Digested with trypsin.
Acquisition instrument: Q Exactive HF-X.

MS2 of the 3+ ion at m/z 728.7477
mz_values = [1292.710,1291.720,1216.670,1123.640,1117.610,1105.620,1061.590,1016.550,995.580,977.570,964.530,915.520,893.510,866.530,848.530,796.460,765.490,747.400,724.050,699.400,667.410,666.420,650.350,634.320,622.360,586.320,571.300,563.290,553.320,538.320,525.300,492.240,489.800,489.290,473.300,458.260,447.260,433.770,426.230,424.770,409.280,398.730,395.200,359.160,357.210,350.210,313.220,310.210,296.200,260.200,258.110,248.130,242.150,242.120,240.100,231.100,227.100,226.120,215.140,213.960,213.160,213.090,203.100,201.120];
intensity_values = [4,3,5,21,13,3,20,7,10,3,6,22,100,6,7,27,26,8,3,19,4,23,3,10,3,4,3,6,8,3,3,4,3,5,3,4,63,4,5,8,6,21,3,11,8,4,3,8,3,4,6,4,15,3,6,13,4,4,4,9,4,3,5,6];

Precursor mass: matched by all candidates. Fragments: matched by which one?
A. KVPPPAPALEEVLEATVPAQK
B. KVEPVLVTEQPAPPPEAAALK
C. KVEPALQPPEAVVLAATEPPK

The answer is KVEPVLVTEQPAPPPEAAALK, option B.

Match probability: 99%
Labelled peaks:
m/z 893.510: y9+
m/z 447.260: y9++
m/z 796.460: y8+
m/z 765.490: b7+
m/z 666.420: b6+
m/z 398.730: y8++
m/z 1123.640: b10+
m/z 1061.590: y11+
m/z 699.400: y7+
m/z 995.580: b9+
m/z 424.770: b8-H2O++
m/z 357.210: b3+
m/z 310.210: int. PVL
m/z 553.320: b10-H2O++
m/z 848.530: b8-H2O+
m/z 964.530: y10+
m/z 409.280: int. PVLV
m/z 866.530: b8+
m/z 258.110: int. EQ
m/z 240.100: int. EQ-H2O
m/z 489.290: b9-H2O++
m/z 213.160: int. VL
m/z 433.770: b8++
m/z 260.200: y2+
m/z 586.320: y12-H2O++
m/z 226.120: int. QP
m/z 350.210: y7++
m/z 977.570: b9-H2O+
m/z 473.300: y5+
m/z 1105.620: b10-H2O+
m/z 1291.720: b12+